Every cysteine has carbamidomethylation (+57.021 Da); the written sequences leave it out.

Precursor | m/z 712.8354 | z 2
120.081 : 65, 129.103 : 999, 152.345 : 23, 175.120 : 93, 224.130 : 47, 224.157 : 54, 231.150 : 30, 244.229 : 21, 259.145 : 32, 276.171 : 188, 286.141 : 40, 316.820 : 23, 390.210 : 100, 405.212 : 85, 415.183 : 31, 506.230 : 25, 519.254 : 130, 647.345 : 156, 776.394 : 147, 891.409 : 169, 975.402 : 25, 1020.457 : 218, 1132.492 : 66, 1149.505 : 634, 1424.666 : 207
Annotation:
- y1+ +R, 175.12
- y3+ +SQ, 390.21
- y4+ +E, 519.25
- y5+ +K, 647.35
- y6+ +E, 776.39
- y7+ +D, 891.41
- y8+ +E, 1020.46
- y9+ +E, 1149.51
- b2+ +FK, 276.17
- b3+ +E, 405.21
- y9-NH3+, 1132.49
- b2-NH3+, 259.15
- precursor+, 1424.67
- imm(F), 120.08
Best match: FKEEDEKESQR - confident
Molecular formula: C59H93N17O24; Matched intensity: 64%; Backbone bonds with an ion: 8 of 10; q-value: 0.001; Measured neutral mass: 1423.656 Da

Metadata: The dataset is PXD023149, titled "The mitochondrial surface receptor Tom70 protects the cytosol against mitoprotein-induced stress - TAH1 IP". Source organism: Saccharomyces cerevisiae. Experimental condition: material: cell lysate; extract: GFP-Trap immunoprecipitate. Enzyme used for proteolysis: trypsin. MS/MS acquired on Q Exactive HF. Multiply charged fragments may be listed at their singly charged m/z, since the data were charge-deconvoluted.